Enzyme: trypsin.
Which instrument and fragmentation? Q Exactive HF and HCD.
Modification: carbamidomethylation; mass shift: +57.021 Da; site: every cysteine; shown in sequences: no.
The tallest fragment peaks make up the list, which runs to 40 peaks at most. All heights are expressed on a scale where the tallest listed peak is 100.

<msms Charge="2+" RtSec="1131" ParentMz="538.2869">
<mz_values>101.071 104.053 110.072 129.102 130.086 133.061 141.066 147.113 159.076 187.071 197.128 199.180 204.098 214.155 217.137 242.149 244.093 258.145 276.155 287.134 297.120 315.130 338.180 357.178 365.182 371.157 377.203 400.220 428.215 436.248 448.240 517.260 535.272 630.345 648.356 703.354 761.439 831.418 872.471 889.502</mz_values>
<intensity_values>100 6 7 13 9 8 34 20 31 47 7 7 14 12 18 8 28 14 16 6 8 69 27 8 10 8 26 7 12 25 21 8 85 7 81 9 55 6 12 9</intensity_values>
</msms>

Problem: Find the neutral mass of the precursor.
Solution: 1074.559 Da, from (m/z − 1.00728) × 2.

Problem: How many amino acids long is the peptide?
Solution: Its length is 10 residues.

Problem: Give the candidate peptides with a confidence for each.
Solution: ADQLISATEK
ID confidence: 99%

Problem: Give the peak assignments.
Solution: imm Q (101.07); y1-H2O+ (129.10); y1-NH3+ (130.09); y1+ (147.11); a2+ (159.08); b2+ (187.07); internal QL-CO (214.16); internal QL (242.15); internal DQ (244.09); y2-H2O+ (258.15); y2+ (276.16); a3+ (287.13); b3-H2O+ (297.12); b3+ (315.13); internal DQL (357.18); y3+ (377.20); a4+ (400.22); b4+ (428.22); y8-H2O++ (436.25); y4+ (448.24); y5-H2O+ (517.26); y5+ (535.27); y6-H2O+ (630.35); y6+ (648.36); y7+ (761.44); y8-NH3+ (872.47); y8+ (889.50)